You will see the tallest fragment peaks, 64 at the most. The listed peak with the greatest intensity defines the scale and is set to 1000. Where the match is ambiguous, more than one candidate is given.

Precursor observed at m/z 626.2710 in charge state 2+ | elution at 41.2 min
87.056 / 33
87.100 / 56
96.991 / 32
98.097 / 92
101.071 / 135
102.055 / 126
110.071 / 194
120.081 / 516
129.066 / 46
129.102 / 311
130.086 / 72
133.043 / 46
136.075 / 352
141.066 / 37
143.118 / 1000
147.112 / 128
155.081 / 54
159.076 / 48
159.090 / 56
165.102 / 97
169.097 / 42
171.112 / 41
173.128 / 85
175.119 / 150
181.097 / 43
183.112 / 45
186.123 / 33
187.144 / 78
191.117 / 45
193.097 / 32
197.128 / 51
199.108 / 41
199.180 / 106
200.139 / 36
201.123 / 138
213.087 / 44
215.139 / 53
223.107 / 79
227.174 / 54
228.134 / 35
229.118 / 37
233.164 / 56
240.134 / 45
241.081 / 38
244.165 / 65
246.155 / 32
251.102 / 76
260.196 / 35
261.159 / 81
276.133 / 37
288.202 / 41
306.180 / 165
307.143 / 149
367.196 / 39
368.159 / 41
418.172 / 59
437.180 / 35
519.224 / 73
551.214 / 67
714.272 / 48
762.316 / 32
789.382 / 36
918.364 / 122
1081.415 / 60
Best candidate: [Carbamidomethyl]-IYGFYDEC[Carbamidomethyl]K (fairly high)
Mods: carbamidomethylation on the N-terminus and carbamidomethylation on C8; Formula: C57H78N12O18S; Theoretical neutral mass: 1250.5278 Da; Error: -0.3 ppm; Share of listed intensity explained: 54%; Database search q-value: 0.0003; Measured neutral mass: 1250.527 Da; Residues whose order the peaks leave open: G3-F4, D6-E7
Annotation: 147.112 -> y1, 307.143 -> y2, 551.214 -> y4, 714.272 -> y5, 918.364 -> y7, 1081.415 -> y8, 171.112 -> b1, 129.102 -> y1-H2O, 130.086 -> y1-NH3, 418.172 -> y3-H2O, 143.118 -> a1, 306.180 -> a2, 368.159 -> int(YGF), 102.055 -> immonium E, 120.081 -> immonium F, 133.043 -> immonium C(cam), 136.075 -> immonium Y

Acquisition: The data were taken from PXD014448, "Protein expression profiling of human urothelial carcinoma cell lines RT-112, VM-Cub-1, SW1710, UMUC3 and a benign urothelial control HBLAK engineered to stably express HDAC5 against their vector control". The sample is from Homo sapiens. The sample: strain: UM-UC-3; material: cultured cells; genotype: empty vector control; health: urothelial carcinoma; medium: DMEM GlutaMAX with 10% fetal calf serum. The proteins had been digested by trypsin. Instrument: Q Exactive; fragmentation: HCD.